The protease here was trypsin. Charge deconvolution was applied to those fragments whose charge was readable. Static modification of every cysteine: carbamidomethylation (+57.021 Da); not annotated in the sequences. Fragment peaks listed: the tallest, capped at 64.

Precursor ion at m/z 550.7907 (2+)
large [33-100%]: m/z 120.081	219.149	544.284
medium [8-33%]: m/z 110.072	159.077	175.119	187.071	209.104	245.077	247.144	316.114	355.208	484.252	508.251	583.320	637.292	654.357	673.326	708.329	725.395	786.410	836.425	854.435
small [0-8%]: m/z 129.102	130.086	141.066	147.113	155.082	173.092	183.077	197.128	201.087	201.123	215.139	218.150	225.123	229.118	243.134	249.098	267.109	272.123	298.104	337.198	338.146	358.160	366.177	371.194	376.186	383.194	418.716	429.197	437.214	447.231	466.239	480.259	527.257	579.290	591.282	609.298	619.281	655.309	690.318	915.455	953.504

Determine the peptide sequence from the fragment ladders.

The neutral mass is 1099.567 Da for the 2+ precursor at m/z 550.7907.

Series: y; read from: C-terminus; start: water plus a proton (19.018):
y1 147.113: +128.095 = K
y2 218.150: +71.037 = A
y3 355.208: +137.058 = H
y4 484.252: +129.044 = E
y5 583.320: +99.068 = V
y6 654.357: +71.037 = A
y7 725.395: +71.038 = A
y8 854.435: +129.040 = E
y9 953.504: +99.069 = V
Difference between MH+ and the last y ion: 147.07 = F

With a proton (1.007) as the starting point, the b ladder from the N-terminus reads:
b2 247.144: +246.137 = possibly F + V
b3 376.186: +129.042 = E

We match the spectrum to FVEAAVEHAK, calculated mass 1099.566 Da.

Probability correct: 99%
Annotated peaks: {"110.072": "imm H", "120.081": "imm F", "129.102": "y1-H2O", "130.086": "y1-NH3", "147.113": "y1", "173.092": "internal EA-CO", "183.077": "internal EA-H2O", "201.087": "internal EA", "201.123": "y2-NH3", "209.104": "internal HA", "218.150": "y2", "219.149": "a2", "229.118": "internal VE", "247.144": "b2", "249.098": "internal EH-H2O", "267.109": "internal EH", "272.123": "internal EAA", "337.198": "y3-H2O", "338.146": "internal EHA", "355.208": "y3", "366.177": "internal VEH", "371.194": "internal VEAA", "376.186": "b3", "418.716": "y8-H2O²⁺", "437.214": "internal AVEH", "466.239": "y4-H2O", "484.252": "y4", "583.320": "y5", "654.357": "y6", "725.395": "y7", "836.425": "y8-H2O", "854.435": "y8", "953.504": "y9"}